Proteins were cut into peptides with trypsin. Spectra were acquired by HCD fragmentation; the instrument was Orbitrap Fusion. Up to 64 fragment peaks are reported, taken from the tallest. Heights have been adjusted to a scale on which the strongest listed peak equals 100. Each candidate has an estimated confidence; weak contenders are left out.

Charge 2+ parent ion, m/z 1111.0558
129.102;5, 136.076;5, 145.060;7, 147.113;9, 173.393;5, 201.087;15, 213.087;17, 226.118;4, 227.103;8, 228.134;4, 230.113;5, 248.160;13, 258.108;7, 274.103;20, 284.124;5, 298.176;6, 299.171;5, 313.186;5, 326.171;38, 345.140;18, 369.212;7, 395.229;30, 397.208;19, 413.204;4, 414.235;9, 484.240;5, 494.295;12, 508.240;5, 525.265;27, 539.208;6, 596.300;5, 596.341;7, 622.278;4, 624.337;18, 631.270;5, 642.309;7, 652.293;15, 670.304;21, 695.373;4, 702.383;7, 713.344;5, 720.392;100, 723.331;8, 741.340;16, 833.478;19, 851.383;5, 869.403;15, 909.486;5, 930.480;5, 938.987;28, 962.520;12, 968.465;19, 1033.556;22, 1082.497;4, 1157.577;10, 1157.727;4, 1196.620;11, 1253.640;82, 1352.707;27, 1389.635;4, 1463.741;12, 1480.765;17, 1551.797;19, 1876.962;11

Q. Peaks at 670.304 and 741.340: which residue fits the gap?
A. Observed difference: 71.036. Matching residue: alanine (A). Residue mass: 71.037.

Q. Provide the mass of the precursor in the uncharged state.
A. Multiplying (m/z − 1.00728) by 2 gives a neutral mass of 2220.097 Da.

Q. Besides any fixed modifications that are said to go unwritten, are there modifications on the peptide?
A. None.

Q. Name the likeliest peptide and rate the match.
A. SGEAPDLAQVGYAELPEVFTK
Certainty: very high

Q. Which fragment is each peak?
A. y1-H2O 129.10 | Y immonium 136.08 | b2 145.06 | y1 147.11 | internal EA 201.09 | internal PD 213.09 | internal PE 227.10 | internal QV 228.13 | y2 248.16 | internal GEA 258.11 | b3 274.10 | internal APD 284.12 | internal AQV 299.17 | internal LAQ 313.19 | internal PDL 326.17 | b4 345.14 | y3 395.23 | internal APDL 397.21 | y4 494.30 | internal PDLAQ 525.27 | b6-H2O 539.21 | internal PDLAQV 624.34 | a7 642.31 | b7-H2O 652.29 | b7 670.30 | y6-H2O 702.38 | a8 713.34 | y6 720.39 | b8-H2O 723.33 | b8 741.34 | y7 833.48 | b9-H2O 851.38 | b9 869.40 | y17-NH3²⁺ 930.48 | y17²⁺ 938.99 | y8 962.52 | b10 968.47 | y9 1033.56 | y10 1196.62 | y11 1253.64 | y12 1352.71 | y13-NH3 1463.74 | y13 1480.77 | y14 1551.80 | y17 1876.96

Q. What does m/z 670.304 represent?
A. At m/z 670.304: b7, corresponding to the first 7 residues (SGEAPDL), charge 1+.

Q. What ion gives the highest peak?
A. m/z 720.392 represents y6, namely the last 6 residues (PEVFTK), charge 1+.